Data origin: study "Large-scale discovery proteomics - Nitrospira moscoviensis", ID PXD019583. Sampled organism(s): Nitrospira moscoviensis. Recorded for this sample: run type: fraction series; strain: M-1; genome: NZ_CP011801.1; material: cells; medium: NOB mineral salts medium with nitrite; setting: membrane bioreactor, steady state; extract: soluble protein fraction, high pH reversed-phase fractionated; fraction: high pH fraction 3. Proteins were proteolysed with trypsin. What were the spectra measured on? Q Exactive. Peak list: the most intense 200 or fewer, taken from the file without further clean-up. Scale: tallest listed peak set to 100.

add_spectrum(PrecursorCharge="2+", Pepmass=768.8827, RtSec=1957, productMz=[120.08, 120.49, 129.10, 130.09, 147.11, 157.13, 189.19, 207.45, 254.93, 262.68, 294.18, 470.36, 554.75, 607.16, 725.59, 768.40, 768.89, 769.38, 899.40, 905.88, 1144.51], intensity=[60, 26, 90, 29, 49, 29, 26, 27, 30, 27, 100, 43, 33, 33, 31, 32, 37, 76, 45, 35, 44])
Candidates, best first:
1) SSEIRNPDGSTVFK | 0.90
Molecular formula: C65H105N19O24; Mass error: -4.6 ppm; Matched intensity: 50%; Bonds covered: 4 of 13; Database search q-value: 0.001; Protein match: Vitamin B12-dependent ribonucleotide reductase (nrdJ, A0A0K2GCN6); Residues: 24-37; Organism: Nitrospira moscoviensis; Measured neutral mass: 1535.751 Da; Order not shown by the fragments: S1-D8, G9-T11
Fragment ions:
147.11 y1
294.18 y2
899.40 b8
1144.51 b11
129.10 y1-18
130.09 y1-17
768.89 prec^2
120.08 immonium F